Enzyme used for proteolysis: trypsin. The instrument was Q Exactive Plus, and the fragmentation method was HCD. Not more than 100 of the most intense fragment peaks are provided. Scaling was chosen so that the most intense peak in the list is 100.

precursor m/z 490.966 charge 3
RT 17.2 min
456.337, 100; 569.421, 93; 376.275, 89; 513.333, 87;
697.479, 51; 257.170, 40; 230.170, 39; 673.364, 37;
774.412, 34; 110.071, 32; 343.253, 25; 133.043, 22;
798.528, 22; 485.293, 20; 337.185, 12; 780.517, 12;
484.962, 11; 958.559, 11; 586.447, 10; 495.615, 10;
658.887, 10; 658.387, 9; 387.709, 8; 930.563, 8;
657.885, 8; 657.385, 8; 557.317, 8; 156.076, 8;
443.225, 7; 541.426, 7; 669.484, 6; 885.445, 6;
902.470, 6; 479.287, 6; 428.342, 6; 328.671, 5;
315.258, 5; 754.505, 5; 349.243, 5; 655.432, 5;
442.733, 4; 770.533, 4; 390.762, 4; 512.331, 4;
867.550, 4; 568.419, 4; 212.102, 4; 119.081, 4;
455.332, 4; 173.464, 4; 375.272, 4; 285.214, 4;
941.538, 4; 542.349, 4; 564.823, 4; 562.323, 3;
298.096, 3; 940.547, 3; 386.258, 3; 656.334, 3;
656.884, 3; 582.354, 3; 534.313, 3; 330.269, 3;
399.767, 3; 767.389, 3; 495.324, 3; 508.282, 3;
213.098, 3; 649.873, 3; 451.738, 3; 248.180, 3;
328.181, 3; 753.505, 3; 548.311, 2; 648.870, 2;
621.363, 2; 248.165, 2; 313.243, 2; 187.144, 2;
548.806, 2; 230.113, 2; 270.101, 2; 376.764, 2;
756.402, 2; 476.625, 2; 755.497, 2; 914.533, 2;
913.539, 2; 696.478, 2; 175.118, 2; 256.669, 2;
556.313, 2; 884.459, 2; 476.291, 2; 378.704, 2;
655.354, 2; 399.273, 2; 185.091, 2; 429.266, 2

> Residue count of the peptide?
Peptide length = 8 residues.

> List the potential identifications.
(+229.16)-LLIQTC(+57.02)HK(+229.16) (0.99)

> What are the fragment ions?
y1 +K(+229.16) 376.275
y2 +H 513.333
y2++ 257.170
y3 +C(+57.02) 673.364
y3++ 337.185
y4 +T 774.412
y4++ 387.709
y5 +Q 902.470
y5++ 451.738
y6++ +I 508.282
y7++ +L 564.823
b1 +(+229.16)-L 343.253
b2 +L 456.337
b3 +I 569.421
b4 +Q 697.479
b5 +T 798.528
b6 +C(+57.02) 958.559
b7++ +H 548.311
y2-H2O 495.324
y3-H2O 655.354
y3-NH3 656.334
y3-NH3++ 328.671
y4-H2O 756.402
y4-H2O++ 378.704
y5-H2O 884.459
y5-NH3 885.445
y5-H2O++ 442.733
y5-NH3++ 443.225
y7-NH3++ 556.313
b5-H2O 780.517
b6-H2O 940.547
b6-NH3 941.538
a1 315.258
a2 428.342
a3 541.426
a4 669.484
a5 770.533
a6 930.563
precursor-H2O+++ 484.962
precursor-NH3+++ 485.293
int QT-H2O 212.102
int QT 230.113
int C(+57.02)H-CO 270.101
int C(+57.02)H 298.096
H immonium 110.071
C(cam) immonium 133.043
tag ion 230.170

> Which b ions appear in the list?
b1, b2, b3, b4, b5, b6 and b7.

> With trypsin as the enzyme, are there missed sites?
No site was missed.

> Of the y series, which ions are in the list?
y1, y2, y3, y4, y5, y6 and y7.